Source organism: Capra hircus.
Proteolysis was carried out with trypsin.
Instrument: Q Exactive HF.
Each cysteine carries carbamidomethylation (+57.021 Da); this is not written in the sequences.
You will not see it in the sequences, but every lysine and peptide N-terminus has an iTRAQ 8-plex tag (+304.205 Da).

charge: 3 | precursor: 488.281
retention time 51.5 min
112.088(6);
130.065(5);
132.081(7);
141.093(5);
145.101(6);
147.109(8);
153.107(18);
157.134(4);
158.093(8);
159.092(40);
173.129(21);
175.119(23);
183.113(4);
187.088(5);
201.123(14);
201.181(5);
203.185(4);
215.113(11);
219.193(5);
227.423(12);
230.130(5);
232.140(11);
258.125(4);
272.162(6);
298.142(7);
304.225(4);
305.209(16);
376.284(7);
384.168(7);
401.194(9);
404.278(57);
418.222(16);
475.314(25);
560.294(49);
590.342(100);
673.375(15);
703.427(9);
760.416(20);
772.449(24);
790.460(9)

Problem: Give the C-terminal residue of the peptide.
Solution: Arginine, symbol R.

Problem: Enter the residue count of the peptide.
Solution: 11 residues long.

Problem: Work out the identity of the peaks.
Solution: 112.088: R-NH3 immonium, 158.093: y1-NH3, 159.092: W immonium, 173.129: int(IS-CO), 175.119: y1, 183.113: int(IS-H2O), 201.123: int(IS), 215.113: y2-NH3, 230.130: int(AW-CO), 232.140: y2, 258.125: int(AW), 272.162: int(SLA), 376.284: a1, 401.194: y3-NH3, 404.278: b1, 418.222: y3, 475.314: b2, 560.294: y5, 590.342: b3, 673.375: y6, 703.427: b4, 760.416: y7, 772.449: b5-H2O, 790.460: b5

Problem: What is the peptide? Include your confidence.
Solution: VADISLAAWGR
Assignment confidence: 99%

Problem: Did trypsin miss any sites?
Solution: Zero.

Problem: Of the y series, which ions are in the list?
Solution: y1, y2, y3, y5, y6 and y7.